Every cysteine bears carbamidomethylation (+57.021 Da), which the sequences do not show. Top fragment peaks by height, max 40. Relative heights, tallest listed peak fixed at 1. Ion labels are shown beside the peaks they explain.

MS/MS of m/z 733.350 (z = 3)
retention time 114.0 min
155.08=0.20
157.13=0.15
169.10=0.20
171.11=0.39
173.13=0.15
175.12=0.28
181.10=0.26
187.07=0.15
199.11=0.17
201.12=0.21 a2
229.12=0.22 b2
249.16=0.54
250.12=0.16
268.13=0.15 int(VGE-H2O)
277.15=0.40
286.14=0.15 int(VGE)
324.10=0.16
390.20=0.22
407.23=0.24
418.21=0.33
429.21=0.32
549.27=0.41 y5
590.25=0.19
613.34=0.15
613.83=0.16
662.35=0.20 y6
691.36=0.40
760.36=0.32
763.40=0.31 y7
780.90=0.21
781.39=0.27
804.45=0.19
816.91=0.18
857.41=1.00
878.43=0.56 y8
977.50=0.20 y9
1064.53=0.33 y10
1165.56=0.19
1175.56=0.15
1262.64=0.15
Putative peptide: LDYCVVGEPTSVDTLGDMVK
Posterior probability: 0.90
Modifications: only the fixed ones
Calculated mass: 2197.0283 Da
Cleavages seen: 7 of 19
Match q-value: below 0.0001
Source protein: Succinyl-diaminopimelate desuccinylase (dapE, Q1LNH3)
Residues: 163-182
Species: Cupriavidus metallidurans
Neutral mass: 2197.028 Da
Order not shown by the fragments: L1-D2, Y3-T10, G16-K20

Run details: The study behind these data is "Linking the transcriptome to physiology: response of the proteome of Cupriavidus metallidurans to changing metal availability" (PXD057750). Species: Cupriavidus metallidurans CH34. The sample: medium: Tris-buffered mineral salt medium with sodium gluconate. The digestion used trypsin. Spectra were recorded on Orbitrap Exploris 480 using HCD fragmentation.